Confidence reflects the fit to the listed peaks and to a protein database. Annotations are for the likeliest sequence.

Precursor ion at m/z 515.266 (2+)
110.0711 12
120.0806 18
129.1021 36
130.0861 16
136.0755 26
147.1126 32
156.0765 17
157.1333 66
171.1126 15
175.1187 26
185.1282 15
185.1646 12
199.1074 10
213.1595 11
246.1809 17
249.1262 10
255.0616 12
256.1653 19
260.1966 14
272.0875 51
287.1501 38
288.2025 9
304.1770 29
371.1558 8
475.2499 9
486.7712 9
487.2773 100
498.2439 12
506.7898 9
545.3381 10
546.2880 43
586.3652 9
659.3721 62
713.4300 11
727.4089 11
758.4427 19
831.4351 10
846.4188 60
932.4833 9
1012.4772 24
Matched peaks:
- 147.1126: y1
- 246.1809: y2
- 475.2499: y4
- 546.2880: y5
- 659.3721: y6
- 758.4427: y7
- 272.0875: b2
- 371.1558: b3
- 129.1021: y1-H2O
- 130.0861: y1-NH3
- 255.0616: b2-NH3
Proposed peptides: {"[Acetyl]-DNVIANDVK": "more likely than not"}

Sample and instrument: This sample is of Nicotiana benthamiana origin. Sample conditions: material: leaf nuclear fractions and isolated Cajal bodies; extract: fluorescence-activated sorted nuclei and particles, crosslink reversed; method: label-free, Orbitrap Exploris 480, top20 HCD; pooled peak list. Cleaved with trypsin. Where isotope peaks gave a fragment's charge, it was converted to its singly charged m/z.